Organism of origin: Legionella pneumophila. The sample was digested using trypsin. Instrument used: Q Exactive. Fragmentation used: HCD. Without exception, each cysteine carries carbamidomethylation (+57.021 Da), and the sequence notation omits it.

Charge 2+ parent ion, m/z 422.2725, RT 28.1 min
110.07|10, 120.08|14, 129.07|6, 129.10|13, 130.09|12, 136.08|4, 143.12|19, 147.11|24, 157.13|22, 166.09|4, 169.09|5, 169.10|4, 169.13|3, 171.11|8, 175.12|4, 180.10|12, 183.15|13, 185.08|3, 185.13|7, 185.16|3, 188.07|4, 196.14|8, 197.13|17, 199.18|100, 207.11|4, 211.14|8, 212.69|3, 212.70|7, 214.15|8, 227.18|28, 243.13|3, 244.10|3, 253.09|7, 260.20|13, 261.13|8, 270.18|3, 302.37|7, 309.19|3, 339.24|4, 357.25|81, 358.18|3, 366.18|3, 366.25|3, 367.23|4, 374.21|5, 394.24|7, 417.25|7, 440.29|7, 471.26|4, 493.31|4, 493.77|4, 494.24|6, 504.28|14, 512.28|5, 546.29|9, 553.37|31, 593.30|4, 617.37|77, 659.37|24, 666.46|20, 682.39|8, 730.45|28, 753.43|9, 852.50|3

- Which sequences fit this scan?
  LLLM[Oxidation]PIK
Posterior probability: 0.99
Alternatives: n/a

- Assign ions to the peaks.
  {"129.10": "y1-H2O", "130.09": "y1-NH3", "147.11": "y1", "183.15": "internal PI-CO", "199.18": "a2", "211.14": "internal PI", "227.18": "b2", "260.20": "y2", "261.13": "internal LM[Oxidation]", "309.19": "y5++", "339.24": "y3-H2O", "357.25": "y3", "358.18": "internal LM[Oxidation]P", "374.21": "internal LLM[Oxidation]", "440.29": "y4-CH4SO", "471.26": "internal LLM[Oxidation]P", "504.28": "y4", "553.37": "y5-CH4SO", "617.37": "y5", "666.46": "y6-CH4SO", "730.45": "y6"}

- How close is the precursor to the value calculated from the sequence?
  Taking 422.2723 as the calculated m/z, the error equals +0.6 ppm.